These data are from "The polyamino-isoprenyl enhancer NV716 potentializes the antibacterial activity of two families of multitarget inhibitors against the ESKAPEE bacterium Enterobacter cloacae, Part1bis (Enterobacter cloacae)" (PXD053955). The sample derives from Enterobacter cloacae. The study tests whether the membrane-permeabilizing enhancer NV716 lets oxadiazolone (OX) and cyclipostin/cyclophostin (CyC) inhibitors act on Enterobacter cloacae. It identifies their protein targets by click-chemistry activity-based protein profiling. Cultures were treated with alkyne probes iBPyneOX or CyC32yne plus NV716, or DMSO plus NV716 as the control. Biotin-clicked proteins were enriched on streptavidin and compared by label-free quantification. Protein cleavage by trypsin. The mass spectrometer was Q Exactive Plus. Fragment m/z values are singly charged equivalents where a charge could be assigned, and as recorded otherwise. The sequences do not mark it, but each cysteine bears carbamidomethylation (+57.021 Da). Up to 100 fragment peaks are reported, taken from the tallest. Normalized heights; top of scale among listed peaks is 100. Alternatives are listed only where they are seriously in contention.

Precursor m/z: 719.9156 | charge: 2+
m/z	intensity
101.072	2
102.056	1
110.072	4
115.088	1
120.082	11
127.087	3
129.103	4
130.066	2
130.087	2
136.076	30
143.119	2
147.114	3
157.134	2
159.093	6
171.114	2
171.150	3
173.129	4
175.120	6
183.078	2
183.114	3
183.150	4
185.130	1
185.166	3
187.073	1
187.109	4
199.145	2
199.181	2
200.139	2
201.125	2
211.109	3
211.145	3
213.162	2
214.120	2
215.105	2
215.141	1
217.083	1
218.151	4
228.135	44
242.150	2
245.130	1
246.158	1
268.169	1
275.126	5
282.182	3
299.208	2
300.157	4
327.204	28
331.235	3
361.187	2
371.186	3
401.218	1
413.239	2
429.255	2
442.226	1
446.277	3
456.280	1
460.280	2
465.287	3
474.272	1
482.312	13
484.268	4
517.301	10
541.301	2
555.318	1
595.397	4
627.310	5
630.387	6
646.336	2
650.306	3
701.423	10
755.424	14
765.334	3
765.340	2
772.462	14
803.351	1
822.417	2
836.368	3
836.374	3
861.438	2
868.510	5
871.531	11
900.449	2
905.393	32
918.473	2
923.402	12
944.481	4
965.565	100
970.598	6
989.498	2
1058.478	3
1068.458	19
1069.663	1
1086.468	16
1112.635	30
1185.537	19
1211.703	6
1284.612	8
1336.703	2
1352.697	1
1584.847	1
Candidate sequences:
- LNVFPICLPPLR (confidence 99%)
Elemental formula: C68H111N17O15S | Theoretical neutral mass: 1437.8166 Da | Error: +0.0 ppm | Share of listed intensity explained: 45% | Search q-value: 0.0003 | Residues the ladder does not order: L1-N2, P9-L11
Peak assignments: {"Imm-F": 120.08, "y1": 175.12, "internal PI-28": 183.15, "a2": 200.14, "b2-17": 211.11, "internal PI": 211.15, "internal NV": 214.12, "b2": 228.14, "internal FP": 245.13, "a3": 299.21, "b3": 327.20, "internal NVF": 361.19, "a4": 446.28, "y4-17": 465.29, "b4": 474.27, "y4": 482.31, "y5": 595.40, "y6": 755.42, "y7": 868.51, "y8": 965.57, "y9": 1112.64, "y10": 1211.70}